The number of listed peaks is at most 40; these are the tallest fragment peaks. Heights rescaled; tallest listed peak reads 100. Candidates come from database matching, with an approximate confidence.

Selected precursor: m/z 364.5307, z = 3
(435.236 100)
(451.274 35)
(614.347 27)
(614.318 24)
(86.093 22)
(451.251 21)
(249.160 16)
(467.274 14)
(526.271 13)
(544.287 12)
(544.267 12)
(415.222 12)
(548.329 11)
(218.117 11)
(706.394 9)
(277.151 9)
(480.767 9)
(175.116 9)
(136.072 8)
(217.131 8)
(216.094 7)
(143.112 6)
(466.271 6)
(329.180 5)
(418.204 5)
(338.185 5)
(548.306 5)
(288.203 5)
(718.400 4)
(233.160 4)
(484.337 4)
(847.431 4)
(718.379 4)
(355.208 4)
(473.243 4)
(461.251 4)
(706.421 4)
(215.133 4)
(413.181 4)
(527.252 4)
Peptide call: GLSQSALPYR (90%)
Modified residues: none
Theoretical neutral mass: 1090.5771 Da
Bonds covered: 7 of 9
From protein: Small ribosomal subunit protein uS15 (RPS13, P62277)
Species: Homo sapiens
Precursor neutral mass: 1090.570 Da
Stretches of unproven order: G1-L2, S3-Q4
Interpreted peaks:
(435.236 100) <y3>
(451.274 35) <none>
(614.347 27) <none>
(614.318 24) <none>
(86.093 22) <none>
(451.251 21) <none>
(249.160 16) <none>
(467.274 14) <none>
(526.271 13) <b6-18>
(544.287 12) <none>
(544.267 12) <b6>
(415.222 12) <none>
(548.329 11) <y4>
(218.117 11) <y3^2+>
(706.394 9) <y6>
(277.151 9) <none>
(480.767 9) <none>
(175.116 9) <y1>
(136.072 8) <none>
(217.131 8) <none>
(216.094 7) <none>
(143.112 6) <none>
(466.271 6) <none>
(329.180 5) <none>
(418.204 5) <y3-17>
(338.185 5) <y2>
(548.306 5) <none>
(288.203 5) <none>
(718.400 4) <none>
(233.160 4) <none>
(484.337 4) <none>
(847.431 4) <none>
(718.379 4) <none>
(355.208 4) <none>
(473.243 4) <b5>
(461.251 4) <y8^2+>
(706.421 4) <none>
(215.133 4) <none>
(413.181 4) <none>
(527.252 4) <b6-17>

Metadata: The sample is from Homo sapiens. Cleavage enzyme: trypsin. The peptides were measured on TripleTOF 5600.